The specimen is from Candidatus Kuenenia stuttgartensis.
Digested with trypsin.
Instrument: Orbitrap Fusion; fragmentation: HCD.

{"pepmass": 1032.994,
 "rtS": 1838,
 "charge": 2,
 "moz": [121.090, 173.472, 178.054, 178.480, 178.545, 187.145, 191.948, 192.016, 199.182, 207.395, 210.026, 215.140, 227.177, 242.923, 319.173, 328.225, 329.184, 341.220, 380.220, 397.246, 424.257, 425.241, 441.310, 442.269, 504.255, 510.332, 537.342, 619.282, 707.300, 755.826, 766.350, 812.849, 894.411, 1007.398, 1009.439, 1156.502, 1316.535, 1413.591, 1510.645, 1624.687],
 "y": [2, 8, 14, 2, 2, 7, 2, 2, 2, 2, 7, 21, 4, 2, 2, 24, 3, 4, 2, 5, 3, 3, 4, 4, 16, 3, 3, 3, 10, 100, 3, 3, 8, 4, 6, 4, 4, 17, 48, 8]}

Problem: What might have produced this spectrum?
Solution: TLLLNPPC(cam)FDQFDGGAGSR
Posterior probability: 99%

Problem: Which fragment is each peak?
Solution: 187.145 is a2, 199.182 is int LL-28, 215.140 is b2, 227.177 is int LL, 319.173 is y3, 328.225 is b3, 341.220 is int LLN, 441.310 is b4, 504.255 is y6, 537.342 is b5-18, 619.282 is y7, 707.300 is y13^2, 755.826 is y14^2, 766.350 is y8, 812.849 is y15^2, 894.411 is y9, 1009.439 is y10, 1156.502 is y11, 1316.535 is y12, 1413.591 is y13, 1510.645 is y14, 1624.687 is y15

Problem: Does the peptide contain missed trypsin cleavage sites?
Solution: No.

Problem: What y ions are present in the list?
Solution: y3, y6, y7, y8, y9, y10, y11, y12, y13, y14 and y15.

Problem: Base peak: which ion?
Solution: The peak at m/z 755.826 belongs to y14^2, i.e. the last 14 residues (PPCFDQFDGGAGSR), charge 2+.